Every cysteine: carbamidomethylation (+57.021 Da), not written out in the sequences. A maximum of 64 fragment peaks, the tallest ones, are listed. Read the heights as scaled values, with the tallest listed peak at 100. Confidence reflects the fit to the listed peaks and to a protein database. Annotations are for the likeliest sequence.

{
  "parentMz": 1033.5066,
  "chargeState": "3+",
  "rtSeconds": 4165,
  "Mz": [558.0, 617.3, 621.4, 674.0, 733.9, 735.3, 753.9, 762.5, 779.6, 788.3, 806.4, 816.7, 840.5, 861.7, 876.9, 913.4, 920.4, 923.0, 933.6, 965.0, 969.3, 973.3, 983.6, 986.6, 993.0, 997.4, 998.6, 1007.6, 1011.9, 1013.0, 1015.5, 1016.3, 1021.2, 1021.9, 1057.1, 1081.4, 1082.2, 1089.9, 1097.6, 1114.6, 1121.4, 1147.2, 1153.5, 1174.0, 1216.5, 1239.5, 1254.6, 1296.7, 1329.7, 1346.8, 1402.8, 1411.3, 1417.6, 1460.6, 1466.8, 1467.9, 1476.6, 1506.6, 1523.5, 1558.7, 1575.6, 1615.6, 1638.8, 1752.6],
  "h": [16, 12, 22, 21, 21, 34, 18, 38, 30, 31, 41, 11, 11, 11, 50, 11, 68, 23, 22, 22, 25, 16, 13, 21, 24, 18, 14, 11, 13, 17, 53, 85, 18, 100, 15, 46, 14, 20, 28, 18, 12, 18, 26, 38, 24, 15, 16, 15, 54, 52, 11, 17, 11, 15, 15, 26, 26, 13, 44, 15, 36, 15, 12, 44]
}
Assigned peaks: {"b12 2+": 617.3, "b13 2+": 674.0, "y13 2+": 733.9, "y14 2+": 762.5, "b15 2+": 788.3, "b16 2+": 816.7, "y16 2+": 876.9, "b18 2+": 923.0, "y17 2+": 933.6, "b19 2+": 973.3, "y10": 1153.5, "b12-NH3": 1216.5, "y11": 1254.6, "b13": 1346.8, "b14": 1460.6, "y13": 1466.8, "y14": 1523.5, "b15": 1575.6, "y16": 1752.6}
Plausible peptides:
1. QR[+6.0201]PMTTAAEGALINDGPDTNLNANNTQMK[+6.0201] (90%)
Mods: a heavy SILAC label on R2 and a heavy SILAC label on K29
Precursor error: +0.7 ppm
Intensity explained: 31%
Bond coverage: 7 of 28
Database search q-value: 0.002
From protein: Glycolytic genes transcriptional activator GCR2 (GCR2, Q01722)
Protein positions: 433-461
Taxon: Saccharomyces cerevisiae
Precursor neutral mass: 3097.498 Da

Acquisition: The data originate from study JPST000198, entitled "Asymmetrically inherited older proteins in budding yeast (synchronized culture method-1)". Origin (species): Saccharomyces cerevisiae. Recorded for this sample: material: daughter cells; treatment: alpha-factor synchronization; time: one cell cycle after G1 release; fraction: fraction 5. The digesting enzyme was trypsin. For these measurements the instrument was LTQ Orbitrap. MS2 resolution: low (0.5 m/z tolerance).